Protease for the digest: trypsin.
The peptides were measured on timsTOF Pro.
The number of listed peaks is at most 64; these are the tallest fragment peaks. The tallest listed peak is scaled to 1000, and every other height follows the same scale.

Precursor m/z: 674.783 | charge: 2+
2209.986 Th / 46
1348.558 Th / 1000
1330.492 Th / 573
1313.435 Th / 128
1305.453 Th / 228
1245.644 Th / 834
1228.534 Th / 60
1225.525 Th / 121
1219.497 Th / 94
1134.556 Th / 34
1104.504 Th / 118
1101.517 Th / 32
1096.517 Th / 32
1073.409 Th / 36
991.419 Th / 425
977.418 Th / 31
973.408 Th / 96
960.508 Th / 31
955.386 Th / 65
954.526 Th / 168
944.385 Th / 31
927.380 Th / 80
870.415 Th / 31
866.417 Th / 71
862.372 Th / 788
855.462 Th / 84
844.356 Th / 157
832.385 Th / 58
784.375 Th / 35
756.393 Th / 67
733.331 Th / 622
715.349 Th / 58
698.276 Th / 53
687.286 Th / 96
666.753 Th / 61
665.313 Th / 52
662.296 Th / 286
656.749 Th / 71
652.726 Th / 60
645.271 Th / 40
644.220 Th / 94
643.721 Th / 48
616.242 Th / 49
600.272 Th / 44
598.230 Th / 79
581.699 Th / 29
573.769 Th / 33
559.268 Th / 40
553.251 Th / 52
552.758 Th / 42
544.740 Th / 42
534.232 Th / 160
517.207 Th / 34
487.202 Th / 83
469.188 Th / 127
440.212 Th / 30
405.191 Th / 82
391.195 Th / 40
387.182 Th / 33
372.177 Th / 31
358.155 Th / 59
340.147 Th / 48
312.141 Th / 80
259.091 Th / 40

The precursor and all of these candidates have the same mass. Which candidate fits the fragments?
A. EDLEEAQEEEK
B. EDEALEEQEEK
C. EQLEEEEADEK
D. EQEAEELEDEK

A (EDLEEAQEEEK). Count the b and y ions that match: 14 for A, 7 for B, 1 for C and 1 for D.

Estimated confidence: 99%
Labelled peaks:
259.091: int EE
340.147: b3-H2O
358.155: b3
372.177: int LEE
387.182: y3-H2O
405.191: y3
469.188: b4-H2O
487.202: b4
517.207: y4-NH3
534.232: y4
552.758: y9++
598.230: b5-H2O
616.242: b5
645.271: y5-NH3
662.296: y5
687.286: b6
733.331: y6
844.356: y7-H2O
862.372: y7
944.385: b8
973.408: y8-H2O
991.419: y8
1073.409: b9
1104.504: y9